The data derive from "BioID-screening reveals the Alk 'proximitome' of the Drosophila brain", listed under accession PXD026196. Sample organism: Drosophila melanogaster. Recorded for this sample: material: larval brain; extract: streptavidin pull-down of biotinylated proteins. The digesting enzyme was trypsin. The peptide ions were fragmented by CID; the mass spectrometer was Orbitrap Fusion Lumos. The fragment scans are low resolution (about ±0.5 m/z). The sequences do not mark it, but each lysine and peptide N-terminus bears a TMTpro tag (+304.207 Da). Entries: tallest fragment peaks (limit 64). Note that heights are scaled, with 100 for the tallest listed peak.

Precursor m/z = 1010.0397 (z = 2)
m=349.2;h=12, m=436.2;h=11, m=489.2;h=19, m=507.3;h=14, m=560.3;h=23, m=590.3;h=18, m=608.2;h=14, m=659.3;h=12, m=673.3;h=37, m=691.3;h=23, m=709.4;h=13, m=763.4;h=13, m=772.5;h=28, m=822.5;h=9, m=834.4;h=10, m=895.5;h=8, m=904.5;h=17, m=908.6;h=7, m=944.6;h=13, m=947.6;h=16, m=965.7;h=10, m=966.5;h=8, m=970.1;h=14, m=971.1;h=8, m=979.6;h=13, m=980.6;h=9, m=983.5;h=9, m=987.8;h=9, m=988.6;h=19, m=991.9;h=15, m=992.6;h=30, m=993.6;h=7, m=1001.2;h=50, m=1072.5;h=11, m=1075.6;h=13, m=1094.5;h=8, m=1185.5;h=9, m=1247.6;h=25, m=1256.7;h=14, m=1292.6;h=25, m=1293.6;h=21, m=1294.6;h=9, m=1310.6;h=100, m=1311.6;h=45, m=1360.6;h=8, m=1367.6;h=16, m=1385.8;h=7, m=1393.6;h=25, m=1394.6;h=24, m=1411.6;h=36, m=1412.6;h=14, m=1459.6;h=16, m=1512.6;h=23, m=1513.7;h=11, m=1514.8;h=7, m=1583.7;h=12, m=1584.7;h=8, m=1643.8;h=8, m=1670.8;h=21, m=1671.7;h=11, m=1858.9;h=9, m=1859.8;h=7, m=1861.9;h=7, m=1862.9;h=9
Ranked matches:
1) AEEEALQGDNILTVGR, probability 95%
Mods: only the fixed ones; Monoisotopic mass: 2018.0605 Da; Mass error: +2.2 ppm; Matched intensity: 24%; Order taken from the database: G8-D9, N10-R16
Peak labels:
763.4: b4
772.5: y7
822.5: y15^2
834.4: b5
944.6: y9
947.6: b6
1001.2: parent-H2O^2
1072.5: y10
1075.6: b7
1185.5: y11
1247.6: b9
1256.7: y12
1385.8: y13
1643.8: y15
1670.8: b13-H2O
1671.7: b13-H2O iso1